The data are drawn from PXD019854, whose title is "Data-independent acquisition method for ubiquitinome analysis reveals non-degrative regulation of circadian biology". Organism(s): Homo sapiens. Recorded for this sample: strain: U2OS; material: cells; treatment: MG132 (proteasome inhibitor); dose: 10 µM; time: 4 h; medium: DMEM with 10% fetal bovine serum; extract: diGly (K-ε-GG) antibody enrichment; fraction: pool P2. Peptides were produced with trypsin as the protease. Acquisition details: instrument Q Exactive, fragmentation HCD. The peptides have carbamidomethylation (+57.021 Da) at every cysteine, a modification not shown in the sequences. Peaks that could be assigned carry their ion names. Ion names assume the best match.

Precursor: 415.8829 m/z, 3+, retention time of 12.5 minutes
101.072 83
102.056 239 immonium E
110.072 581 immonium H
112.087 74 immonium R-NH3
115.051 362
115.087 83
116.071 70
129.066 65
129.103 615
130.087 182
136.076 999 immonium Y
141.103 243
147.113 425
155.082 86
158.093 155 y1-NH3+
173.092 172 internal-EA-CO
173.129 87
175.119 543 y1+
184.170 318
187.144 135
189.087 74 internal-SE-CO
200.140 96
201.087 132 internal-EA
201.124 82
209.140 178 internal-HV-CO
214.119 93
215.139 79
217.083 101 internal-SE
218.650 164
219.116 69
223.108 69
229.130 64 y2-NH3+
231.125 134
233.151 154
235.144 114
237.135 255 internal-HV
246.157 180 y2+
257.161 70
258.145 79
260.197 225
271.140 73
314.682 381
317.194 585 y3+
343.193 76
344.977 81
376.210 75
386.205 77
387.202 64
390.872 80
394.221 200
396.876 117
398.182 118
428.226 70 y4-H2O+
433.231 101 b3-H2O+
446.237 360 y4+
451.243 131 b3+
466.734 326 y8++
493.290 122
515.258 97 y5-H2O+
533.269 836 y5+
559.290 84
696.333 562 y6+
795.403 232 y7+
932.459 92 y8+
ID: AK(gg)HVYSEAAR (firm, 99%)
Precursor error: +0.6 ppm | Explained intensity: 55% | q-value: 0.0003 | Measured neutral mass: 1244.627 Da